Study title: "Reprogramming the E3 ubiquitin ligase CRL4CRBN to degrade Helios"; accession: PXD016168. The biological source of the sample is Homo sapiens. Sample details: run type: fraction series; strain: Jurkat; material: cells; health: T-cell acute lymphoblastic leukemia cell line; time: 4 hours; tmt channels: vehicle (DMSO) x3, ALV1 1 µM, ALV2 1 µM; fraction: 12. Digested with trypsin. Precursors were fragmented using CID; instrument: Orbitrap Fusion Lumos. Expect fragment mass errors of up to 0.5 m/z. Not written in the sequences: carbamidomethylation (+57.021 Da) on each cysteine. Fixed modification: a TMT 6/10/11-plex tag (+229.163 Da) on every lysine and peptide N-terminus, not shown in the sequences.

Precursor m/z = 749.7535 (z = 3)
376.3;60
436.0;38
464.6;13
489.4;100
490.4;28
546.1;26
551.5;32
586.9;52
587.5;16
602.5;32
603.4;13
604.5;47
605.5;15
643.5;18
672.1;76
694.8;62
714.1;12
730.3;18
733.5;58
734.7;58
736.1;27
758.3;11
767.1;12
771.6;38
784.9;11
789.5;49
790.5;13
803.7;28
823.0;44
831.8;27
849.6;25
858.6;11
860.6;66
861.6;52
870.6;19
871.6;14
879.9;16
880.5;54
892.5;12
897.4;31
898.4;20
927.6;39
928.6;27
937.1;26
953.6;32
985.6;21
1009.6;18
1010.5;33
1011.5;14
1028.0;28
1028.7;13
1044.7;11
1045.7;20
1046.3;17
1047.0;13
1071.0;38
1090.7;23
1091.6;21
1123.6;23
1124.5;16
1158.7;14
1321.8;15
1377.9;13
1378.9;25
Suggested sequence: IFAS(+27.99)IAPSIYGHEDIK [0.85]
PTMs: formylation on S4; Elemental formula: C99[13C]8H165N21[15N]2O29; Monoisotopic mass: 2246.2353 Da; Error: +1.5 ppm; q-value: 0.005; Protein: DNA replication licensing factor MCM2 (MCM2, P49736); Measured neutral mass: 2246.239 Da
Peaks accounted for:
376.3;60 [y1]
436.0;38 [y5^2]
464.6;13 [y6^2]
489.4;100 [y2]
490.4;28 [none]
546.1;26 [y7^2]
551.5;32 [none]
586.9;52 [y14^3]
587.5;16 [none]
602.5;32 [y8^2]
603.4;13 [none]
604.5;47 [y3]
605.5;15 [y3 isotope]
643.5;18 [none]
672.1;76 [none]
694.8;62 [y10^2]
714.1;12 [none]
730.3;18 [y11^2]
733.5;58 [y4]
734.7;58 [none]
736.1;27 [none]
758.3;11 [b12^2]
767.1;12 [none]
771.6;38 [none]
784.9;11 [none]
789.5;49 [b5]
790.5;13 [b5 isotope]
803.7;28 [none]
823.0;44 [none]
831.8;27 [none]
849.6;25 [none]
858.6;11 [none]
860.6;66 [b6]
861.6;52 [none]
870.6;19 [y5]
871.6;14 [none]
879.9;16 [b14^2 or y14^2]
880.5;54 [none]
892.5;12 [none]
897.4;31 [none]
898.4;20 [none]
927.6;39 [y6]
928.6;27 [y6 isotope]
937.1;26 [none]
953.6;32 [none]
985.6;21 [none]
1009.6;18 [none]
1010.5;33 [none]
1011.5;14 [none]
1028.0;28 [none]
1028.7;13 [none]
1044.7;11 [b8]
1045.7;20 [none]
1046.3;17 [none]
1047.0;13 [none]
1071.0;38 [none]
1090.7;23 [y7]
1091.6;21 [none]
1123.6;23 [none]
1124.5;16 [none]
1158.7;14 [none]
1321.8;15 [none]
1377.9;13 [b11]
1378.9;25 [none]